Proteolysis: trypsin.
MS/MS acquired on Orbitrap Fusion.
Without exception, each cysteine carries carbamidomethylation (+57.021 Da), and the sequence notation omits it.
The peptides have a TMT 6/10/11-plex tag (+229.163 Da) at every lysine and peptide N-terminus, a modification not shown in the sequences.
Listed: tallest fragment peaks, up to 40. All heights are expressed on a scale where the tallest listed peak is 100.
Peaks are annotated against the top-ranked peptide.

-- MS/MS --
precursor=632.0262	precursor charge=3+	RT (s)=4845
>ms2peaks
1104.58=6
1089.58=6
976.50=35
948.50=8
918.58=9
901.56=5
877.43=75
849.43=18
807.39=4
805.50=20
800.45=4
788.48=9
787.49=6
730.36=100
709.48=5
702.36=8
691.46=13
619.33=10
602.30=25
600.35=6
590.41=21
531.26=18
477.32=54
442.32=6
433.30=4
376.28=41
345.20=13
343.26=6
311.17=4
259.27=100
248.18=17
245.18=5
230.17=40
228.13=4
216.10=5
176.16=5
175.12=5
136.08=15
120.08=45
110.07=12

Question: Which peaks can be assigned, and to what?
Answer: y1 +K (376.28), y2 +T (477.32), y3 +L (590.41), y4 +T (691.46), y5 +N (805.50), y6 +I (918.58), b1 +N(+0.98) (345.20), b3 +GE (531.26), b4 +A (602.30), b5 +Q (730.36), b6 +F (877.43), b7 +V (976.50), b8 +I (1089.58), y5-H2O (787.49), y5-NH3 (788.48), y6-NH3 (901.56), a5 (702.36), a6 (849.43), a7 (948.50), internal NT (216.10), internal IN (228.13), immonium F (120.08), whole tag (230.17)

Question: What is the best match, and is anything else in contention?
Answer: {"N(+0.98)GEAQFVINTLTK": "99%"}

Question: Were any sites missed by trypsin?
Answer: No missed cleavages.

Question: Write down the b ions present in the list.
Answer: b1, b3, b4, b5, b6, b7 and b8.

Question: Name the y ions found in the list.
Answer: y1, y2, y3, y4, y5 and y6.